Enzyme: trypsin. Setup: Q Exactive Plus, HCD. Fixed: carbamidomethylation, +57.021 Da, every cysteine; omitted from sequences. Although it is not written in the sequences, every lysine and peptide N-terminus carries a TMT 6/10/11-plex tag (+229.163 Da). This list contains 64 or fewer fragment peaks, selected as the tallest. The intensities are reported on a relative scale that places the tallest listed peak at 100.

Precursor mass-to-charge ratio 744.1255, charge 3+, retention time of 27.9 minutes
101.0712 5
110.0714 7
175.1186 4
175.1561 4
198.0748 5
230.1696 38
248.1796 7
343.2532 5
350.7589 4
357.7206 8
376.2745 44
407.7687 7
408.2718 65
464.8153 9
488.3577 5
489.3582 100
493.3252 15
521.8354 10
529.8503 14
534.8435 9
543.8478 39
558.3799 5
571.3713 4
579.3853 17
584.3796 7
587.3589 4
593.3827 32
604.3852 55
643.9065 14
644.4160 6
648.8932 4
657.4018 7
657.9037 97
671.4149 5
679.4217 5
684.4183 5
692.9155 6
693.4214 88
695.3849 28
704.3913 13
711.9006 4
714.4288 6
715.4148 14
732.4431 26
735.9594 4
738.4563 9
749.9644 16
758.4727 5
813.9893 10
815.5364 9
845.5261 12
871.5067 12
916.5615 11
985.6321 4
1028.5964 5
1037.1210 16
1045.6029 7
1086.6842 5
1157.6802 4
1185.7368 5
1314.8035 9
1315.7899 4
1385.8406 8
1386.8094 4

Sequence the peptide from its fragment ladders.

For the precursor at m/z 744.1255 in charge state 3+, the neutral mass is 2229.355 Da.

y series, C-terminal end first, starting from the mass of water plus a proton (19.018):
y1 376.2745: +357.2567 = K(+229.16)
y2 489.3582: +113.0837 = L/I
y3 604.3852: +115.0270 = maybe D
y4 732.4431: +128.0579 = Q
y5 845.5261: +113.0830 = L/I
y6 916.5615: +71.0354 = A
y7 1045.6029: +129.0414 = E
From the final y ion to the full peptide (MH+): 1184.76 = residues left unassigned

Starting from a proton (1.007), the b series reads from the N-terminus:
b1 343.2532: +342.2459 = L/I with the terminal +229.16
b3 815.5364: +472.2832 = a gap consistent with D + K(+229.16)
b(n) 1086.6842: +271.1478 = a gap consistent with D + R
b(n) 1314.8035: +228.1193 = a gap consistent with D + L/I, or E + V
b(n) 1385.8406: +71.0371 = A

Across the two ladders, b 1086.6842 to the complement of y 1045.6029: 99.08 = V

So far the sequence reads L<472.2832><271.1478>VEALQ<115.0270>LK, with masses in place of the unread parts. Leu and Ile weigh the same, so both are written L.

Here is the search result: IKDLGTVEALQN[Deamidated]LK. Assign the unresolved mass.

472.2832 Da is K[TMT6plex]D, whose residues add up to 472.285.
271.1478 Da is LGT, whose residues add up to 271.153.
115.0270 Da is N[Deamidated], whose residues add up to 115.027.
The peptide's calculated mass is 2229.355 Da.

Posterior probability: 99%
Matched peaks: 489.3582 -> y2, 657.9037 -> b8++, 693.4214 -> b9++, 408.2718 -> b3++, 604.3852 -> y3, 376.2745 -> y1, 543.8478 -> b6++, 230.1696 -> whole tag, 593.3827 -> b7++, 732.4431 -> y4, 749.9644 -> b10++, 493.3252 -> b5++, 715.4148 -> y4-NH3, 845.5261 -> y5, 871.5067 -> b12++, 916.5615 -> y6, 813.9893 -> b11++, 464.8153 -> b4++, 815.5364 -> b3, 1314.8035 -> b8, 534.8435 -> b6-H2O++, 1385.8406 -> b9, 584.3796 -> b7-H2O++, 1045.6029 -> y7, 714.4288 -> y4-H2O, 684.4183 -> b9-H2O++, 101.0712 -> imm(Q), 1086.6842 -> b6, 343.2532 -> b1, 350.7589 -> b2++, 587.3589 -> y3-NH3, 648.8932 -> b8-H2O++